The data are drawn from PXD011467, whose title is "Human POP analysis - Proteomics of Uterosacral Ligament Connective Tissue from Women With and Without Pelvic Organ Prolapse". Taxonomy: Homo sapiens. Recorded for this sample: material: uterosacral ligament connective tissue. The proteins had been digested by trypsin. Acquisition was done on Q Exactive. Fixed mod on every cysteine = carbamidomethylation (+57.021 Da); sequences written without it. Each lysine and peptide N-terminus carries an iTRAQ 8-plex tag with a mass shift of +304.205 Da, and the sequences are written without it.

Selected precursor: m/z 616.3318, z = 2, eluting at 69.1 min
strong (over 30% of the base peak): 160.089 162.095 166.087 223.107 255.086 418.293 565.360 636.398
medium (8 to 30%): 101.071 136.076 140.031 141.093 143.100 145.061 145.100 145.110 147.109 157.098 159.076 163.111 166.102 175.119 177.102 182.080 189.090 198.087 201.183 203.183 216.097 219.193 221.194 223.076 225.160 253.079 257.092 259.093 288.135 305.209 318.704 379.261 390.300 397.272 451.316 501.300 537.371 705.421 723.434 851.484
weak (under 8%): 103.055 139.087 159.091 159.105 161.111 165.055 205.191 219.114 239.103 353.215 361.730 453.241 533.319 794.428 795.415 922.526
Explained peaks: 418.293 b1, 166.087 y1, 565.360 b2, 636.398 b3, 223.107 y2, 305.209 tag ion, 390.300 a1, 216.097 int ASG, 705.421 b4-H2O, 851.484 b5, 101.071 Q immonium, 723.434 b4, 537.371 a2, 198.087 int ASG-H2O, 922.526 b6
Best match: IFASQASGF - secure, 99%
PTMs: only the fixed ones
Formula: C50[13C]7H86N13[15N]O16
Mass error: -4.9 ppm
Observed mass: 1230.649 Da
Cleavage: one end was not made by the enzyme